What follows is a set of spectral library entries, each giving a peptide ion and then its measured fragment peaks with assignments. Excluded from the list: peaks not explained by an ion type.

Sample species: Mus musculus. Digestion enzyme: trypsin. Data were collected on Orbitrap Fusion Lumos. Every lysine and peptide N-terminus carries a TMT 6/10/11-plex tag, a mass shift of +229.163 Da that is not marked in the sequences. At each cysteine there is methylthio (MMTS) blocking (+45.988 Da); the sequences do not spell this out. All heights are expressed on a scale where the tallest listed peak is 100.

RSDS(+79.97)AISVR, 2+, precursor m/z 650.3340
175.119:6 (y1)
230.170:3 (intact tag)
361.219:2 (y3)
386.271:2 (b1)
464.755:1 (b7-H3PO4++)
545.339:3 (y5)
588.329:6 (b3)
601.345:100 (p-H3PO4++)
614.361:6 (y6-H3PO4)
641.329:2 (p-H2O++)
641.819:2 (p-NH3++)
657.351:2 (b4-H3PO4)
816.419:2 (y8-H3PO4)
1027.565:1 (b8-H3PO4)
ID confidence: confident, 99%

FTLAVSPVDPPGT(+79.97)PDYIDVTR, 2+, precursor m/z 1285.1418
120.081:8 (immonium F)
175.119:12 (y1)
213.087:6 (DP internal)
230.170:40 (intact tag)
312.155:4 (PVD internal)
349.243:9 (a1)
375.235:24 (y3)
376.150:4 (PDY internal)
377.238:24 (b1)
450.291:6 (a2)
478.286:39 (b2)
490.261:5 (y4)
563.375:10 (a3)
573.359:5 (b3-H2O)
591.370:42 (b3)
634.413:8 (a4)
662.407:86 (b4)
733.481:8 (a5)
761.475:49 (b5)
766.409:37 (y6)
820.512:4 (a6)
830.497:8 (b6-H2O)
848.507:42 (b6)
960.478:5 (y8-H2O)
978.488:46 (y8)
1044.625:4 (b8)
1118.546:15 (y10-H3PO4)
1159.655:39 (b9)
1215.598:5 (y11-H3PO4)
1312.651:90 (y12-H3PO4)
1313.654:100 (y12-H3PO4 13C)
1410.636:4 (y12)
ID confidence: confident, 99%